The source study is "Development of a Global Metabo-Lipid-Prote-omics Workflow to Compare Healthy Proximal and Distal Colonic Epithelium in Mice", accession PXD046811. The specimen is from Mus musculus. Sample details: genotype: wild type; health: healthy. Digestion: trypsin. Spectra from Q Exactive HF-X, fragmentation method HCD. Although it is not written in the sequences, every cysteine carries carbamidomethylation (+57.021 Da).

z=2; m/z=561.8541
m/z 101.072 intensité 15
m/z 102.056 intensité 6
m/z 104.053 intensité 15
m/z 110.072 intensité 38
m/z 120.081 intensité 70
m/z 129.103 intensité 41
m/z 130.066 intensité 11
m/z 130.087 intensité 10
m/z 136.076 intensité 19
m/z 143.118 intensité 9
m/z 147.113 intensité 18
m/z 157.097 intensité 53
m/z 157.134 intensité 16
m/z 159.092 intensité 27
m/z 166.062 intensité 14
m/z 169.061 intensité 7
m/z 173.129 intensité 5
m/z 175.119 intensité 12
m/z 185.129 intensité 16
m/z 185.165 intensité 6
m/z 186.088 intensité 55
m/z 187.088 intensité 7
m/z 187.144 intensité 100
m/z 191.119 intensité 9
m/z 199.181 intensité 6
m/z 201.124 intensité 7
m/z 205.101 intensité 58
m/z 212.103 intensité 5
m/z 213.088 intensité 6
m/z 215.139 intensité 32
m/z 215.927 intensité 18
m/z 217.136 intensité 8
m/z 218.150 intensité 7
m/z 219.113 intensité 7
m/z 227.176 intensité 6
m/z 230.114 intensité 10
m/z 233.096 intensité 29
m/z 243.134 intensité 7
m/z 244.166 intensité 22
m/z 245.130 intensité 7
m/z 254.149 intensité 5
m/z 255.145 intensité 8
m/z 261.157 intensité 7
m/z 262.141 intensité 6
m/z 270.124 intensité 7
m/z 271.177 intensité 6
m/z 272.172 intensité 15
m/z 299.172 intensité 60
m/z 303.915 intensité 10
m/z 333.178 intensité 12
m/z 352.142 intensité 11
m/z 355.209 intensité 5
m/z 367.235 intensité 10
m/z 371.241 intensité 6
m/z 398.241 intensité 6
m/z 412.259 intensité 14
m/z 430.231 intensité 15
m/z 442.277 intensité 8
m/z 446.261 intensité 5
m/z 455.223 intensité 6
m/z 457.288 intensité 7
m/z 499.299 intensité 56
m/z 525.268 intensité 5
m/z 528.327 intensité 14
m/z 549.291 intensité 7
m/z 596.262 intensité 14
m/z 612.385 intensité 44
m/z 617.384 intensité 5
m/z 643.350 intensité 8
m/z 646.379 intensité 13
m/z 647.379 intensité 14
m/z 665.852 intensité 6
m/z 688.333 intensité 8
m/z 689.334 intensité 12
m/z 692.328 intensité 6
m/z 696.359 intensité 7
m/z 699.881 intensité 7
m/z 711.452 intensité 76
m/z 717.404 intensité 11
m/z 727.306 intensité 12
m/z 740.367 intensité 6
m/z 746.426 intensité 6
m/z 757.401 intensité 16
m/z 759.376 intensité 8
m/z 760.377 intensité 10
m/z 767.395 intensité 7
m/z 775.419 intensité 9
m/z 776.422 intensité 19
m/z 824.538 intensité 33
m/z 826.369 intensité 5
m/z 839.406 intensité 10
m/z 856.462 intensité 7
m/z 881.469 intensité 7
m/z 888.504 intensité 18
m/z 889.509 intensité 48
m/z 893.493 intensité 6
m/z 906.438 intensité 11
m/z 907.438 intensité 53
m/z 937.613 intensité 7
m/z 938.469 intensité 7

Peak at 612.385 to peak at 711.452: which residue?
It works out to 99.067, which fits valine (V) (residue mass 99.068).

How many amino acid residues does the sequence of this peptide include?
A total of 11 residues.

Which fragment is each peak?
175.119 = y1, 272.172 = y2, 371.241 = y3, 442.277 = y4, 499.299 = y5, 612.385 = y6, 711.452 = y7, 824.538 = y8, 937.613 = y9, 186.088 = b2, 299.172 = b3, 412.259 = b4, 255.145 = y2-NH3, 169.061 = b2-NH3, 271.177 = a3

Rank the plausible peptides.
ANLIVLGAVPR (99%)
Further peaks fit a co-eluting peptide: TMLESLIADK (2+), giving 147.113 = y1, 233.096 = b2, 262.141 = y2, 333.178 = y3, 446.261 = y4, 646.379 = y6, 775.419 = y7, 888.504 = y8